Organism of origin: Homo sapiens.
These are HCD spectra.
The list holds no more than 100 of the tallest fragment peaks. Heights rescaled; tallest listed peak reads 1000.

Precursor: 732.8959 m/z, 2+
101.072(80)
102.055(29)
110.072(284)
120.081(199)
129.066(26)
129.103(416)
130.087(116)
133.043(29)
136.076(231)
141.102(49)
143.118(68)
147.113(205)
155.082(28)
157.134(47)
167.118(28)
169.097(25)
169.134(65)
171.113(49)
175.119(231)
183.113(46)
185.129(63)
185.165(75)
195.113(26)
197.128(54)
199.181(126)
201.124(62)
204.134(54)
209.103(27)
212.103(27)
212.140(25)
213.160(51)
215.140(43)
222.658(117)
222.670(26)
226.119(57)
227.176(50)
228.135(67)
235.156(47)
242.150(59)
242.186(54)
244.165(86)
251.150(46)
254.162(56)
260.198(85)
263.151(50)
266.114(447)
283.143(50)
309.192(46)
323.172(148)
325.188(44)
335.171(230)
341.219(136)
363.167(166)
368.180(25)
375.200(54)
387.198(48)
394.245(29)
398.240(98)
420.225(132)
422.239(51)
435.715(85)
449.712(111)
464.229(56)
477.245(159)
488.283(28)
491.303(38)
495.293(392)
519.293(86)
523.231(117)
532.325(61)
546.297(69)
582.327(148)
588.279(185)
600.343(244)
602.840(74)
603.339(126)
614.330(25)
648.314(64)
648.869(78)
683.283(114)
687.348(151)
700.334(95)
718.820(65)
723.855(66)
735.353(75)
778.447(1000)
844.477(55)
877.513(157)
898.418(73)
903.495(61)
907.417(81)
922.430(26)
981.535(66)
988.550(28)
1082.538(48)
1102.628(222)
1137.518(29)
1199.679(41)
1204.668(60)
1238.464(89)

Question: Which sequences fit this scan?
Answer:
  [Gln->pyro-Glu]-QGPPPQVPVSPGPPK: 99%

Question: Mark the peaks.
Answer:
  101.072 Q immonium
  129.103 y1-H2O
  130.087 y1-NH3
  147.113 y1
  244.165 y2
  266.114 b3
  323.172 internal PPQ
  325.188 internal PQV
  335.171 a4
  341.219 y3
  363.167 b4
  398.240 y4
  420.225 internal PPPQ
  422.239 internal PPQV
  495.293 y5
  519.293 internal PPPQV
  582.327 y6
  588.279 b6
  600.343 y12²⁺
  648.869 y13²⁺
  687.348 b7
  778.447 y8
  877.513 y9
  988.550 y10-NH3
  1102.628 y11
  1199.679 y12

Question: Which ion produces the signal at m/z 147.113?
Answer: m/z 147.113 corresponds to y1, i.e. the last residue (K), charge 1+.